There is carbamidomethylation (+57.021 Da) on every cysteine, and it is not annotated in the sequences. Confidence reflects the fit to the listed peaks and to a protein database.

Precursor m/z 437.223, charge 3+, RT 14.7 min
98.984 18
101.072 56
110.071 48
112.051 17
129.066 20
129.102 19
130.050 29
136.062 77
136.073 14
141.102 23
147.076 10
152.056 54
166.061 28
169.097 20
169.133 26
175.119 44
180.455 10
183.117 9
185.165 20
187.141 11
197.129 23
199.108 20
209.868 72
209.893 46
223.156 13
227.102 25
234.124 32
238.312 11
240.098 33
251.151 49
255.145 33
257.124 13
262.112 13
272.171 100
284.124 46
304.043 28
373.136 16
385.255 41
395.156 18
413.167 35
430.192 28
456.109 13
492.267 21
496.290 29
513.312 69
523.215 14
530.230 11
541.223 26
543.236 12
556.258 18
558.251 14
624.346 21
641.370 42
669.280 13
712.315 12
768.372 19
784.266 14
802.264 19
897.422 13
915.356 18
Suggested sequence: PADEQQQQLPR (0.99)
Modified residues: none | Calculated mass: 1308.6422 Da | Explained intensity: 39% | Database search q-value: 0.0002 | Organism: Toxoplasma gondii | Precursor neutral mass: 1308.647 Da
Peak annotations: 272.171 (y2+) | 513.312 (y4+) | 101.072 (imm(Q)) | 284.124 (b3+) | 175.119 (y1+) | 641.370 (y5+) | 385.255 (y3+) | 413.167 (b4+) | 255.145 (y2-NH3+) | 496.290 (y4-NH3+) | 541.223 (b5+) | 141.102 (a2+) | 624.346 (y5-NH3+) | 169.097 (b2+) | 395.156 (b4-H2O+) | 373.136 (internal DEQ) | 523.215 (b5-H2O+) | 669.280 (b6+)

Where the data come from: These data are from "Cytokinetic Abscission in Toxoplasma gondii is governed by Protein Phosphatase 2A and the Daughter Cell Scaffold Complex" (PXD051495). The sample under study is from Toxoplasma gondii. Proteolysis was carried out with trypsin. Recorded on Q Exactive HF.